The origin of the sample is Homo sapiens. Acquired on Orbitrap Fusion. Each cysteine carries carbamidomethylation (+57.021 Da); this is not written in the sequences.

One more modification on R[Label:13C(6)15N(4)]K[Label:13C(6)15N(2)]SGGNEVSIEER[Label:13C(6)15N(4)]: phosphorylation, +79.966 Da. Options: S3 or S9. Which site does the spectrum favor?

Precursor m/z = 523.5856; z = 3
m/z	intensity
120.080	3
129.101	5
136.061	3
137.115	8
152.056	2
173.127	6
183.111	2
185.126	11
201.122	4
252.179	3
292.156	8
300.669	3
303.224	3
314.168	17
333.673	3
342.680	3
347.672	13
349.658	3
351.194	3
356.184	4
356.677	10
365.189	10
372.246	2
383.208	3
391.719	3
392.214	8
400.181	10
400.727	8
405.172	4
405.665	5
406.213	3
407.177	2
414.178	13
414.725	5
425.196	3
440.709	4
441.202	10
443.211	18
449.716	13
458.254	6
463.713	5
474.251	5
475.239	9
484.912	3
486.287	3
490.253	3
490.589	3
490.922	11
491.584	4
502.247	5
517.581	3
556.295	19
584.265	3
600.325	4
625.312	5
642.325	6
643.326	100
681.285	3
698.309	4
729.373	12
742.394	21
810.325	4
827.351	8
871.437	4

The signal assigned to b7^2+ at 414.178, y5 at 643.326 and y6 at 742.394 is compatible with S3 and not with S9. The site is S3, that is, R[Label:13C(6)15N(4)]K[Label:13C(6)15N(2)]S[Phospho]GGNEVSIEER[Label:13C(6)15N(4)].

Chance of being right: 0.99
Annotated peaks: 643.326: y5 | 742.394: y6 | 556.295: y4 | 443.211: y3 | 314.168: y2 | 414.178: b7^2+ | 729.373: b7-H3PO4 | 185.126: y1 | 490.922: prec-H3PO4^3+ | 365.189: b7-H3PO4^2+ | 400.181: int GNEV | 827.351: b7 | 173.127: int SI-CO | 463.713: b8^2+ | 405.665: b7-NH3^2+ | 414.725: b8-H3PO4^2+ | 625.312: y5-H2O | 405.172: b7-H2O^2+ | 698.309: b6 | 871.437: y7 | 600.325: b6-H3PO4 | 201.122: int SI | 810.325: b7-NH3 | 349.658: b6^2+ | 303.224: b2 | 517.581: prec-H2O^3+ | 681.285: b6-NH3 | 584.265: b5 | 425.196: y3-H2O | 300.669: b6-H3PO4^2+ | 486.287: b5-H3PO4 | 183.111: int SI-H2O | 372.246: b3-H3PO4